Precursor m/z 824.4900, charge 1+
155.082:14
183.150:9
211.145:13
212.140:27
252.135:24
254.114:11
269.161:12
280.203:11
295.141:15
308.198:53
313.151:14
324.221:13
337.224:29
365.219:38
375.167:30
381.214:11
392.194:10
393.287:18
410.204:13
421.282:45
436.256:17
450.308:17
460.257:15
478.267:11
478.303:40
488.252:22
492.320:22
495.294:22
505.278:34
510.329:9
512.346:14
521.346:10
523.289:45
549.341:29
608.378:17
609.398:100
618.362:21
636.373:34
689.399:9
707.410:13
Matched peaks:
512.346 y5
609.398 y6 +P
313.151 b4
410.204 b5 +P
523.289 b6 +L
636.373 b7 +L
707.410 b8 +A
295.141 b4-H2O
392.194 b5-H2O
505.278 b6-H2O
618.362 b7-H2O
689.399 b8-H2O
495.294 a6
608.378 a7
252.135 int. GPP
308.198 int. PPL
365.219 int. GPPL
421.282 int. PPLL
492.320 int. PPLLA
Hits:
* SAGPPLLAV, probability 0.99
PTMs: none | Theoretical neutral mass: 823.4804 Da | Mass error: +2.9 ppm | Share of listed intensity explained: 60% | Cleavages seen: 6 of 8 | Taxon: Homo sapiens | Neutral mass: 823.483 Da

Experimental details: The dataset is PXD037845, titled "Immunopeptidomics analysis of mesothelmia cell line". Sampled organism(s): Homo sapiens. A protease was not used on the sample before the peptides were measured. The instrument used was Orbitrap Fusion.